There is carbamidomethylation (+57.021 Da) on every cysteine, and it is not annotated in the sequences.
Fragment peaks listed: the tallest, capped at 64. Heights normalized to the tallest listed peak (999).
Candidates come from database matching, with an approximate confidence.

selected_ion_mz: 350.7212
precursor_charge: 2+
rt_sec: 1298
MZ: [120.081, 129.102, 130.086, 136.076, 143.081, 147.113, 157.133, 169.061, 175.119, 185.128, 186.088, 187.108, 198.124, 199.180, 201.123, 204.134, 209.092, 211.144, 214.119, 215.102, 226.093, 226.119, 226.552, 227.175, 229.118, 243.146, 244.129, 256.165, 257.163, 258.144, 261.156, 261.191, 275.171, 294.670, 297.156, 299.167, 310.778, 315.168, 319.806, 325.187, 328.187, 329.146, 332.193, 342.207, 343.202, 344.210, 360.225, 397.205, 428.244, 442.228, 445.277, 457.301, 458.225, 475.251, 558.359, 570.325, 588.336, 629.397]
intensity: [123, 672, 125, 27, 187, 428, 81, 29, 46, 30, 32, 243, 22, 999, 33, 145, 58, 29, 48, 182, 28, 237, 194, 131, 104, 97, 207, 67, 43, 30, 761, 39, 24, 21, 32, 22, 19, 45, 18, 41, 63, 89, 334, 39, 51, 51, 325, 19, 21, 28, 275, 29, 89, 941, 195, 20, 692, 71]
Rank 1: AALIGQK
Assignment confidence: firm
Mods: none; Precursor mass error: -0.1 ppm; Bonds covered: 6 of 6; Organism: Fervidobacterium pennivorans
Interpreted peaks:
y(1)-H2O: 129.10
y(1): 147.11
y(3): 332.19
y(4): 445.28
y(5): 558.36
b(2): 143.08
y(1)-NH3: 130.09
y(6): 629.40
b(3): 256.17
y(3)-NH3: 315.17
precursor-NH3++: 342.21
y(2)-NH3: 258.14
y(2): 275.17

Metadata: The biological source of the sample is Fervidobacterium pennivorans DSM 9078. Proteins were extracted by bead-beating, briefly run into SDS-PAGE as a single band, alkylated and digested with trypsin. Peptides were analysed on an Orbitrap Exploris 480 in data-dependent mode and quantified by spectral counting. Sample conditions: strain: DSM 9078; genome: CP003260. Digestion enzyme: trypsin. Instrument: Orbitrap Exploris 480.